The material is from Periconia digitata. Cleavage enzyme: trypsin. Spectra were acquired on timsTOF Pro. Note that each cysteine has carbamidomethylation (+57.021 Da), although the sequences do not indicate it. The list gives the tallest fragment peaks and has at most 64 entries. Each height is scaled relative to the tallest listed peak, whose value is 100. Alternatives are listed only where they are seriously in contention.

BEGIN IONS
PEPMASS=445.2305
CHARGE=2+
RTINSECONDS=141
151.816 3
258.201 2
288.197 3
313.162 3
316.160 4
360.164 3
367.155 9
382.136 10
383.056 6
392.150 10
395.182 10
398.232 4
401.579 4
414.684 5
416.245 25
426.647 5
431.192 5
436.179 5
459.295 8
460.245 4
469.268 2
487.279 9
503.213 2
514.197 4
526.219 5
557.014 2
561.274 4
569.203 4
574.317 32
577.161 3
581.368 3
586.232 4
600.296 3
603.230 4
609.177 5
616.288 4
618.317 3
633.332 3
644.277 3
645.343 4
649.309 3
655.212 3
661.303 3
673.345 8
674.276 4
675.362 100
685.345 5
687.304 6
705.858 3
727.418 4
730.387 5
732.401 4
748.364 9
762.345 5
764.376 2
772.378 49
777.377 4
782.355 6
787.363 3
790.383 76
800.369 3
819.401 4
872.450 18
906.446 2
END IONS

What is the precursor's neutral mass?
The expression (m/z − 1.00728) × 2 evaluates to 888.446 Da.

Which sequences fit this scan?
* VDTSAPATK [0.99]

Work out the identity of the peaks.
675.362 -> y(7), 790.383 -> y(8), 772.378 -> y(8)-H2O, 574.317 -> y(6), 416.245 -> y(4), 487.279 -> y(5), 398.232 -> y(4)-H2O, 469.268 -> y(5)-H2O

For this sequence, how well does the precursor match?
We calculate m/z 445.2349, so the error is -9.9 ppm.